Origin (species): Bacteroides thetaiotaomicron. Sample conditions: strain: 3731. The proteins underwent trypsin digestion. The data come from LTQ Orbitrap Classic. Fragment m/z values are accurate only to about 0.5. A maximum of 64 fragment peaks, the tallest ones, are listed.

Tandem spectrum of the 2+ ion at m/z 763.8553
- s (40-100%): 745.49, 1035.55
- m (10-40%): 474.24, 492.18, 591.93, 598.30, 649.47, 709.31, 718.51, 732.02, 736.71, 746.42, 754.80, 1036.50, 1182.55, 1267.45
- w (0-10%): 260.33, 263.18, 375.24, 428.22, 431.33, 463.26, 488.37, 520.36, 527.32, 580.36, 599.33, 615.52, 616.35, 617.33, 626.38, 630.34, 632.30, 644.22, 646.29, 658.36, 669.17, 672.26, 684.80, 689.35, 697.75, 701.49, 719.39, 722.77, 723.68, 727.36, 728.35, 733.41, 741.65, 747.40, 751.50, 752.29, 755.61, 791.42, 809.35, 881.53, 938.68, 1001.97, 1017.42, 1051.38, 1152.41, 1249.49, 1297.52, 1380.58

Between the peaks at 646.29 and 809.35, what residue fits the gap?
The distance between the peaks is 163.06, which fits the residue mass of tyrosine (Y), 163.06.

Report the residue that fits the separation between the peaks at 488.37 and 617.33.
A difference of 128.96 is observed; it matches glutamate (E), residue mass 129.04.

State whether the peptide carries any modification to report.
Yes. Present: oxidation on M5.

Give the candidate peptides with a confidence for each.
#1 ASADM(+15.99)PGYTEIDLK (0.99)

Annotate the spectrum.
mz,ion
260.33,y2
375.24,y3
488.37,y4
617.33,y5
718.51,y6
881.53,y7
1035.55,y9
1182.55,y10
591.93,y10^2
1297.52,y11
649.47,y11^2
684.80,y12^2
492.18,b5
646.29,b7
809.35,b8
1152.41,b11
1267.45,b12
1380.58,b13
474.24,b5-H2O
791.42,b8-H2O
1249.49,b12-H2O
754.80,precursor-H2O^2
719.39,y6 iso1
1036.50,y9 iso1